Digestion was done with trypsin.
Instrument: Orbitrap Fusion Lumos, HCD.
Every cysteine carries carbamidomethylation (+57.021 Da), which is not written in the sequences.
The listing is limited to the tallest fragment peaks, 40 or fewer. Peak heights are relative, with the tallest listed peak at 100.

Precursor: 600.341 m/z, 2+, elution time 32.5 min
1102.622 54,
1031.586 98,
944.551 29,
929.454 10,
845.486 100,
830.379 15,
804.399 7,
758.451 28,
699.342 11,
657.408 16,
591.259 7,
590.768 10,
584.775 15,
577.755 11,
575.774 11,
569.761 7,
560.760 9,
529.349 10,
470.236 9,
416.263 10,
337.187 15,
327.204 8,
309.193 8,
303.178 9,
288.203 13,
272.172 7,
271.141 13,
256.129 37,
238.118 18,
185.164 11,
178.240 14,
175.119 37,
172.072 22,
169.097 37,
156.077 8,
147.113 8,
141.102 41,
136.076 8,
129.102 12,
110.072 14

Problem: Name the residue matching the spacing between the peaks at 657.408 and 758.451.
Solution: The peaks are 101.043 apart, matching threonine (T) with residue mass 101.048.

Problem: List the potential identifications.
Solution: PASVSTQIIQR - 99%

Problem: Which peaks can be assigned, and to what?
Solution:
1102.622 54 [y10],
1031.586 98 [y9],
944.551 29 [y8],
929.454 10 [n/a],
845.486 100 [y7],
830.379 15 [n/a],
804.399 7 [n/a],
758.451 28 [y6],
699.342 11 [n/a],
657.408 16 [y5],
591.259 7 [n/a],
590.768 10 [n/a],
584.775 15 [n/a],
577.755 11 [n/a],
575.774 11 [n/a],
569.761 7 [n/a],
560.760 9 [n/a],
529.349 10 [y4],
470.236 9 [n/a],
416.263 10 [y3],
337.187 15 [b4-H2O],
327.204 8 [n/a],
309.193 8 [n/a],
303.178 9 [y2],
288.203 13 [n/a],
272.172 7 [n/a],
271.141 13 [n/a],
256.129 37 [b3],
238.118 18 [b3-H2O],
185.164 11 [n/a],
178.240 14 [n/a],
175.119 37 [y1],
172.072 22 [n/a],
169.097 37 [b2],
156.077 8 [n/a],
147.113 8 [n/a],
141.102 41 [a2],
136.076 8 [n/a],
129.102 12 [n/a],
110.072 14 [n/a]

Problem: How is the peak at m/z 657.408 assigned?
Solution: The peak at m/z 657.408 is assigned to y5, which represents the last 5 residues (QIIQR), charge 1+.

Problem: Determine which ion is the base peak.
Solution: m/z 845.486 is due to y7, that is, the last 7 residues (STQIIQR), charge 1+.

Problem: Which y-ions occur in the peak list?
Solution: y1, y2, y3, y4, y5, y6, y7, y8, y9 and y10.